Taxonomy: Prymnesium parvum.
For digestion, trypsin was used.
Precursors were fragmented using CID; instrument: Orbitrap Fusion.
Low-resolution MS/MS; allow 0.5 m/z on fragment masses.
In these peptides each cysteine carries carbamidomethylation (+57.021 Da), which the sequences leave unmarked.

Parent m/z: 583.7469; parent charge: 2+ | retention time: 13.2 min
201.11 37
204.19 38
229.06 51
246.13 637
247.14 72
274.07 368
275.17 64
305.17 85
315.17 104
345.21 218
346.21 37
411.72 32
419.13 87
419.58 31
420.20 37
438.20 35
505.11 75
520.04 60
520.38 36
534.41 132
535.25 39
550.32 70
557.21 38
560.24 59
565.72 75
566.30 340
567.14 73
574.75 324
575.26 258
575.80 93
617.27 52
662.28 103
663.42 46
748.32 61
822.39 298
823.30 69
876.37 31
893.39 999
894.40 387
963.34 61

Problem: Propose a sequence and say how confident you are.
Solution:
- CIACQDNTGK	99%

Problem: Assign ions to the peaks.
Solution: y2 (204.19) | a2 (246.13) | b2 (274.07) | y3 (305.17) | b3 (345.21) | y7++ (411.72) | y4 (419.13) | b4 (505.11) | y5 (534.41) | y5 13C (535.25) | p-H2O++ (574.75) | y6 (662.28) | y6 13C (663.42) | b6 (748.32) | y7 (822.39) | y7 13C (823.30) | y8-NH3 (876.37) | y8 (893.39) | y8 13C (894.40) | b8 (963.34)

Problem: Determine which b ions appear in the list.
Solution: b2, b3, b4, b6 and b8.

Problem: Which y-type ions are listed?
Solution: y2, y3, y4, y5, y6, y7 and y8.